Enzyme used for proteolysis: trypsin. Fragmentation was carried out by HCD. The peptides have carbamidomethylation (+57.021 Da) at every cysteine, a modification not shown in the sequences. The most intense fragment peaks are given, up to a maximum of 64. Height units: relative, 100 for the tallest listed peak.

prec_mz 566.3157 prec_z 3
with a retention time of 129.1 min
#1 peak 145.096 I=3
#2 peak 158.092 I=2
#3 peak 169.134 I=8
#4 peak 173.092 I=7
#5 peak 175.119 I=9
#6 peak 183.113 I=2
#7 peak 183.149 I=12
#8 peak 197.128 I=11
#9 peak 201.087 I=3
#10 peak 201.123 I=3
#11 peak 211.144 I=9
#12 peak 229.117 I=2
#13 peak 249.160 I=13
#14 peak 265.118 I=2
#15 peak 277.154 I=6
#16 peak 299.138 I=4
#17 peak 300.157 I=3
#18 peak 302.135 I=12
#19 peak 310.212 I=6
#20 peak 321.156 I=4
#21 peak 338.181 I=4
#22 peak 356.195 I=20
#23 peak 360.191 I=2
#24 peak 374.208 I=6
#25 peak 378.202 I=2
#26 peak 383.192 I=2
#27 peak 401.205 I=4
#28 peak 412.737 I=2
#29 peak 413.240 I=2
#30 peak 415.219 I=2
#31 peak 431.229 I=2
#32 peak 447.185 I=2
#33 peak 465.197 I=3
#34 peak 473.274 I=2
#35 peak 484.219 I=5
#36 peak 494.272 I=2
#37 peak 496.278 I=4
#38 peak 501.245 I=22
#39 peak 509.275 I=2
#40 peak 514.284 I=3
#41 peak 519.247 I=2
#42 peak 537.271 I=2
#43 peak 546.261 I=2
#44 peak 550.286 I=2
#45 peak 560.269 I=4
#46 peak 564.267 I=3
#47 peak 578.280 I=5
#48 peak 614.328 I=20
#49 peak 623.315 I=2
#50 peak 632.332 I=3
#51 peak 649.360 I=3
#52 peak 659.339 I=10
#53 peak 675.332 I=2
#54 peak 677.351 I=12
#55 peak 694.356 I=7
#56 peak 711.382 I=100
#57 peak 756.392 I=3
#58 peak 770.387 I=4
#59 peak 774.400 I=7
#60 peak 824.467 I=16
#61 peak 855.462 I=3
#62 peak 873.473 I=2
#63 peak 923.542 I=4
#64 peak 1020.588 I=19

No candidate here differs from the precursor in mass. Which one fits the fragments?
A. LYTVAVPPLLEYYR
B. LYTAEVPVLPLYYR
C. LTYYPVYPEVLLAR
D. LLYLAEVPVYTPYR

B, LYTAEVPVLPLYYR.

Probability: 99%
Peak assignments:
- 711.382: y5
- 501.245: y3
- 356.195: y5(2+)
- 614.328: y4
- 1020.588: y8
- 824.467: y6
- 249.160: a2
- 302.135: int TAE
- 677.351: b6
- 183.149: int LP-CO
- 197.128: int VP
- 659.339: b6-H2O
- 211.144: int LP
- 175.119: y1
- 169.134: int VP-CO
- 173.092: int TA
- 694.356: y5-NH3
- 774.400: b7
- 374.208: int PLY
- 277.154: b2
- 310.212: int PVL
- 578.280: b5
- 484.219: y3-NH3
- 923.542: y7
- 560.269: b5-H2O
- 401.205: int TAEV
- 338.181: y2
- 321.156: y2-NH3
- 649.360: a6
- 465.197: int YTAE
- 300.157: int AEV
- 855.462: b8-H2O
- 201.087: int AE
- 145.096: int TA-CO
- 756.392: b7-H2O
- 201.123: int EV-CO
- 378.202: b3
- 431.229: b4-H2O
- 360.191: b3-H2O
- 537.271: int PLYY
- 158.092: y1-NH3
- 873.473: b8
- 550.286: a5
- 265.118: int YT
- 412.737: y6(2+)
- 229.117: int EV